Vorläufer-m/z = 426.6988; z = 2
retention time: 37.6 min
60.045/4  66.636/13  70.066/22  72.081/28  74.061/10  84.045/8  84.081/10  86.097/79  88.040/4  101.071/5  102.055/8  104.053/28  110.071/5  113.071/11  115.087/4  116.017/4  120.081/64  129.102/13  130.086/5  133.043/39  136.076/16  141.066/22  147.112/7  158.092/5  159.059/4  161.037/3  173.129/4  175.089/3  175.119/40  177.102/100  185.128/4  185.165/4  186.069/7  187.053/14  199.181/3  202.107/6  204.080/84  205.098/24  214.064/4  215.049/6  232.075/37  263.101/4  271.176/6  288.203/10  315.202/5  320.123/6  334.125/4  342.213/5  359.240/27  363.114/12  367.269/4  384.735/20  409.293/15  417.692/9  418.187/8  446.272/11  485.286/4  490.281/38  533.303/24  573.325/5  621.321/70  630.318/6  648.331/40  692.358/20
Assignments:
- 175.119: y1
- 288.203: y2
- 359.240: y3
- 490.281: y4
- 621.321: y5
- 692.358: y6
- 232.075: b2
- 363.114: b3
- 158.092: y1-NH3
- 271.176: y2-NH3
- 342.213: y3-NH3
- 214.064: b2-H2O
- 133.043: a1
- 204.080: a2
- 417.692: parent-H2O(2+)
- 418.187: parent-NH3(2+)
- 185.128: internal AI
- 334.125: internal AMM
- 86.097: imm(L/I)
- 104.053: imm(M)
Peptide call: C(+57.02)AMMAIR
Estimated probability: 99%
Elemental formula: C33H61N11O9S3; Calculated monoisotopic mass: 851.3816 Da; Precursor error: +1.7 ppm; Cleavages seen: 6 of 6; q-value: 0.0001; Taxon: Giardia intestinalis; Order not fixed by the main ion series: none

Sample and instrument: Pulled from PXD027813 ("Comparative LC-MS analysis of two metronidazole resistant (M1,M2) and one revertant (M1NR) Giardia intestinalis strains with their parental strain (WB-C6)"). The sample was prepared from Giardia lamblia ATCC 50803. Recorded for this sample: material: trophozoite cells; medium: TYI-S-33; strain: WB-C6; genotype: parental, metronidazole sensitive. Proteolysis: trypsin. Measured on Q Exactive Plus (HCD).